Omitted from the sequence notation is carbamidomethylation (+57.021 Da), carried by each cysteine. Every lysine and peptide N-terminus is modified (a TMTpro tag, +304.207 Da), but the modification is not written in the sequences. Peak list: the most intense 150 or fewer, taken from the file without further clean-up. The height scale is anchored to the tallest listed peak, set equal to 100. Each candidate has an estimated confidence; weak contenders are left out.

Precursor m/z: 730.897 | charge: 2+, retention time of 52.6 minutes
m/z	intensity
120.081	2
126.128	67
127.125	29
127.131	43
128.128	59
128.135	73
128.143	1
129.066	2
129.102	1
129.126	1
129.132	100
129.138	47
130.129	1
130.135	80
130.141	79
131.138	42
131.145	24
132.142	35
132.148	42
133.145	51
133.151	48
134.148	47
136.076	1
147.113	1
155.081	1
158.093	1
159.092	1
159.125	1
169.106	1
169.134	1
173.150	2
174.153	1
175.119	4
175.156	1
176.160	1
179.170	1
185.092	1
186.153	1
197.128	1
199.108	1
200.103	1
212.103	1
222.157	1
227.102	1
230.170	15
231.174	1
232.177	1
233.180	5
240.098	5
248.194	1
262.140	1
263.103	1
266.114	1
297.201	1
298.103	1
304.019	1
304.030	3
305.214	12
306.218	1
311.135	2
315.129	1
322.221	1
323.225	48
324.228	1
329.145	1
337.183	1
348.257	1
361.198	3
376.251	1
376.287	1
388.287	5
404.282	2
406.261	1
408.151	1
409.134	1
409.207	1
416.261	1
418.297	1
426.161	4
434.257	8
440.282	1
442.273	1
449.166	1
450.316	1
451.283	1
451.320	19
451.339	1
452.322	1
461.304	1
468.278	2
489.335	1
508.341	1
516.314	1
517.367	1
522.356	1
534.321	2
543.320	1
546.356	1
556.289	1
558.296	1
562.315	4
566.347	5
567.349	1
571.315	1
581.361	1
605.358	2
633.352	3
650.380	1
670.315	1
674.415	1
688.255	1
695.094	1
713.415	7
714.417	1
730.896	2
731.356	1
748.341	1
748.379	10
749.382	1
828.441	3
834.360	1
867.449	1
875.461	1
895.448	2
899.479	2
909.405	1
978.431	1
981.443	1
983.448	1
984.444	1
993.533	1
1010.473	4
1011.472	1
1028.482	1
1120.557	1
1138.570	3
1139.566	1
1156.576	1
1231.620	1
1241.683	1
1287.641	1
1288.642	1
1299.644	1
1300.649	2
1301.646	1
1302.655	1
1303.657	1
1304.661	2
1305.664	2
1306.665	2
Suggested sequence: AQEDFDK - 98%
Elemental formula: C52[13C]14H103N11[15N]4O21; Bonds covered: 5 of 6; Source protein: Ankyrin repeat domain containing 26 (Ankrd26, M0R3T8); Observed mass: 1459.779 Da
Peaks accounted for: 120.081 immonium F; 126.128 tag reporter; 127.125 tag reporter; 127.131 tag reporter; 128.128 tag reporter; 128.135 tag reporter; 129.126 tag reporter; 129.132 tag reporter; 129.138 tag reporter; 130.129 tag reporter; 130.135 tag reporter; 130.141 tag reporter; 131.138 tag reporter; 131.145 tag reporter; 132.142 tag reporter; 132.148 tag reporter; 133.145 tag reporter; 133.151 tag reporter; 134.148 tag reporter; 305.214 whole tag; 306.218 whole tag iso1; 348.257 a1+; 376.251 b1+; 451.320 y1+; 452.322 y1+ iso1; 566.347 y2+; 567.349 y2+ iso1; 605.358 a3+; 633.352 b3+; 713.415 y3+; 714.417 y3+ iso1; 730.896 parent++; 748.379 b4+; 749.382 b4+ iso1; 828.441 y4+; 867.449 a5+; 895.448 b5+; 1010.473 b6+; 1011.472 b6+ iso1

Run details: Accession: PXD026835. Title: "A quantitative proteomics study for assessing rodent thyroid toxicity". Organism of origin: Rattus norvegicus. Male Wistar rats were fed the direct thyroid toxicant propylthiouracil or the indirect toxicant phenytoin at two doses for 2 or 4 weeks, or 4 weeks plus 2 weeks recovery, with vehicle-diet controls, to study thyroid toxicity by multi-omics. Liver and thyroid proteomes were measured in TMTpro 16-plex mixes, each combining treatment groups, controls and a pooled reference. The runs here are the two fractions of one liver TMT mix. Experimental condition: strain: Wistar (RjHan:WI), male; material: liver; fraction: 2. Peptides were generated by digestion with trypsin. Fragment spectra were generated by HCD and measured on Q Exactive HF.